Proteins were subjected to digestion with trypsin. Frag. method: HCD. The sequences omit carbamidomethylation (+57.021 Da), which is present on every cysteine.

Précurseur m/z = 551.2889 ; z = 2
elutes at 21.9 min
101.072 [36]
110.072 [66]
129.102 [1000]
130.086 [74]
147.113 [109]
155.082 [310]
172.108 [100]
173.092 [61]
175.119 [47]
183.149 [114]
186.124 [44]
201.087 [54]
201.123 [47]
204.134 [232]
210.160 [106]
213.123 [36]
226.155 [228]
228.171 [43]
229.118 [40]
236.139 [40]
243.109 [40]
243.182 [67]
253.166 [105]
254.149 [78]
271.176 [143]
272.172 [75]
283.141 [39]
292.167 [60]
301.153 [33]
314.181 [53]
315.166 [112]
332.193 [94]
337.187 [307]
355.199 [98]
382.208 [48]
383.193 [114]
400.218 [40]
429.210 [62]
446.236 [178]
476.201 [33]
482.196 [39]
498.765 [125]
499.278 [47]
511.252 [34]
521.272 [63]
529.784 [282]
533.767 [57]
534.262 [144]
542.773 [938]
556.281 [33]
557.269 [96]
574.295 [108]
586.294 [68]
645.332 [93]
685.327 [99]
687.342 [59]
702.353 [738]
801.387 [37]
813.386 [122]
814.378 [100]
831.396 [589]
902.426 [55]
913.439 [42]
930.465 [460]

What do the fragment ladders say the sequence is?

The precursor's neutral mass is 1100.563 Da, given m/z 551.2889 and charge 2+.

Start at 19.018 (water plus a proton) and follow the y series from the C-terminus:
y1 147.113: +128.095 = K
y2 204.134: +57.021 = G
y3 332.193: +128.059 = Q
y4 446.236: +114.043 = N
y5 574.295: +128.059 = Q
y6 645.332: +71.037 = A
y7 702.353: +57.021 = G
y8 831.396: +129.043 = E
y9 930.465: +99.069 = V
The gap from the last y ion to the whole peptide (MH+) is 171.11, which corresponds to K with the terminal +43.01

Reading from the N-terminal end, the b series starts at a proton (1.007):
b1 172.108: +171.101 = K with the terminal +43.01
b2 271.176: +99.068 = V
b3 400.218: +129.042 = E

The assignment is [Carbamyl]-KVEGAQNQGK, and calculation gives its mass as 1100.557 Da.

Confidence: 99%
Explained peaks:
129.10	y1-H2O
542.77	parent-NH3++
702.35	y7
831.40	y8
930.47	y9
204.13	y2
446.24	y4
271.18	b2
813.39	y8-H2O
383.19	b3-NH3
315.17	y3-NH3
147.11	y1
574.30	y5
253.17	b2-H2O
172.11	b1
685.33	y7-NH3
557.27	y5-NH3
332.19	y3
645.33	y6
254.15	b2-NH3
130.09	y1-NH3
243.18	a2
429.21	y4-NH3
314.18	y3-H2O
382.21	b3-H2O
201.12	VE-CO internal
186.12	y2-H2O
913.44	y9-NH3
400.22	b3
229.12	VE internal
243.11	QN internal
101.07	imm. Q
511.25	b5-NH3